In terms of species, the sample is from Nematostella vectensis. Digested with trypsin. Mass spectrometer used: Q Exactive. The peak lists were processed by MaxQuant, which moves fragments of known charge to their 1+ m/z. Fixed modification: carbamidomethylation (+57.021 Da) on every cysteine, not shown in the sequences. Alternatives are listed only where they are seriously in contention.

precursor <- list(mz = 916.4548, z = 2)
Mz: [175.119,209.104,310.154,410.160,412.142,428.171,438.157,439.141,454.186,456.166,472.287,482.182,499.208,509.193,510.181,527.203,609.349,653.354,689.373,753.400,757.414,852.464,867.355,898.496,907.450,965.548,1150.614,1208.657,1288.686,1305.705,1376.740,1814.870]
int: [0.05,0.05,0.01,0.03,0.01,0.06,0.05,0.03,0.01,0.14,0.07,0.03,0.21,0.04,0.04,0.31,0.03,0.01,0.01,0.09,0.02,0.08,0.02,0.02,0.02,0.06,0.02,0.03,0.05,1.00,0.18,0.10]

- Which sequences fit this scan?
  CGTHAPGWIVGSHPSLR - almost certain

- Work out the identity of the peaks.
  175.12 is y_1, 472.29 is y_4, 609.35 is y_5, 753.40 is y_7, 852.46 is y_8, 965.55 is y_9, 1208.66 is y_11, 1305.71 is y_12, 653.35 is y_12 2+, 1376.74 is y_13, 456.17 is b_4, 527.20 is b_5, 867.36 is b_8, 1288.69 is y_12-NH3, 438.16 is b_4-H2O, 509.19 is b_5-H2O, 428.17 is a_4, 499.21 is a_5, 907.45 is precursor-H2O 2+, 209.10 is internal-HA

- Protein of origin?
  UMOD/GP2/OIT3-like D8C domain-containing protein (NEMVEDRAFT_v1g200034, A7RP96), residues 234 to 250; the same sequence is also encoded elsewhere (other genes: 4).